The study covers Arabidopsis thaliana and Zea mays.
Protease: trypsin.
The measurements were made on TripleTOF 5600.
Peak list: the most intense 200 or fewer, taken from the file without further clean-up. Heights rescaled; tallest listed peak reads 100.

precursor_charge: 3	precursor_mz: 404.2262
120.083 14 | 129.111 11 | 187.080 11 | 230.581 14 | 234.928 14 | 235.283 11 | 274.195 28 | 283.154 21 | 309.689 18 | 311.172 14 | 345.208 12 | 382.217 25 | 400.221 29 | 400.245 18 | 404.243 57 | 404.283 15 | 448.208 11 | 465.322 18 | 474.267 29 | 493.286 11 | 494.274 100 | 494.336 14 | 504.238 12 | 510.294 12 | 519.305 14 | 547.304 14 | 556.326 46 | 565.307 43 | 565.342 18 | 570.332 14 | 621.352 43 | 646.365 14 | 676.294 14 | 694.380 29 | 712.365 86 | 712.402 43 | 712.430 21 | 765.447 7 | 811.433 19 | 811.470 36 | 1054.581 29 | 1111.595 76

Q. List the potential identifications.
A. VGDKVFAGYVR
Confidence: secure

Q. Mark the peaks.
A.
ion	m/z
F immonium	120.083
R immonium	129.111
y2	274.195
y5^2	283.154
b4-18	382.217
b4	400.221
y4	494.274
y10-18^2	547.304
y5	565.307
b6	646.365
y6	712.365
y7	811.433
y9	1054.581
y10	1111.595

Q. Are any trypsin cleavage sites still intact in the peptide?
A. Cleavage was missed after K4, for a total of 1.

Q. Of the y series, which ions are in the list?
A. y2, y4, y5, y6, y7, y9 and y10.

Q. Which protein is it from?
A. Lipase (LIP_6, A0A3L6D913, Zea mays), residues 442 to 452; number of other genes with the same peptide: 1.